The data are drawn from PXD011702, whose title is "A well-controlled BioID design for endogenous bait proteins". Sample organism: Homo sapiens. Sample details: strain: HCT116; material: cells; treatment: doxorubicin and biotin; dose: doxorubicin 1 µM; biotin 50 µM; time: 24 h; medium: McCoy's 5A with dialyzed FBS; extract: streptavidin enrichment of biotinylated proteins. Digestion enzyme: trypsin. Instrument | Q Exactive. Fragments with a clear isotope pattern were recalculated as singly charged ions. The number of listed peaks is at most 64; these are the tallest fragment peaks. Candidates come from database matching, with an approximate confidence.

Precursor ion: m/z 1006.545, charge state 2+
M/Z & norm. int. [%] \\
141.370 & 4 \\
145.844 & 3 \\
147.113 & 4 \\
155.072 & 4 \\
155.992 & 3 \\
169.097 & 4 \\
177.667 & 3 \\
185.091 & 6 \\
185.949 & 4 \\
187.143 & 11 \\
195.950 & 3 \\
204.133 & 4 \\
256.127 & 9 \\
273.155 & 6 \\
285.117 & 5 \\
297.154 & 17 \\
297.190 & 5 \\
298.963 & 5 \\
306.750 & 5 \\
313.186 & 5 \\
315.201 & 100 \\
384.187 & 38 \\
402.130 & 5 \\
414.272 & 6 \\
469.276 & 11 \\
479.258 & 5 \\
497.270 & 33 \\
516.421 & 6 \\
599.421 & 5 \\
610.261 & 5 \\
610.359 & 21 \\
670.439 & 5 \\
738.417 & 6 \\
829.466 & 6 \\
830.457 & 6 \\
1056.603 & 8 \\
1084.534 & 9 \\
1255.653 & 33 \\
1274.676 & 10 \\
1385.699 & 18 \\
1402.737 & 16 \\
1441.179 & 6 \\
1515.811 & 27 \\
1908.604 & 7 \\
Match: SPAQILQW(+31.99)QVLSNTVPAK
Confidence in the match: 0.90
PTMs: dioxidation on W8; Molecular formula: C90H146N24O28; Calculated monoisotopic mass: 2011.0738 Da; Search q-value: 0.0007; Neutral mass: 2011.075 Da
Ion assignments: 315.201 (y3), 384.187 (b4), 497.270 (b5), 1515.811 (y13), 610.359 (b6), 1385.699 (y12-NH3), 297.154 (internal PAQ), 1402.737 (y12), 469.276 (a5), 1274.676 (y11), 1084.534 (b9), 256.127 (b3), 1056.603 (y10), 414.272 (y4), 829.466 (y8), 738.417 (b7), 185.091 (b2), 313.186 (internal AQI), 479.258 (b5-H2O), 297.190 (y3-H2O), 147.113 (y1), 169.097 (internal PA)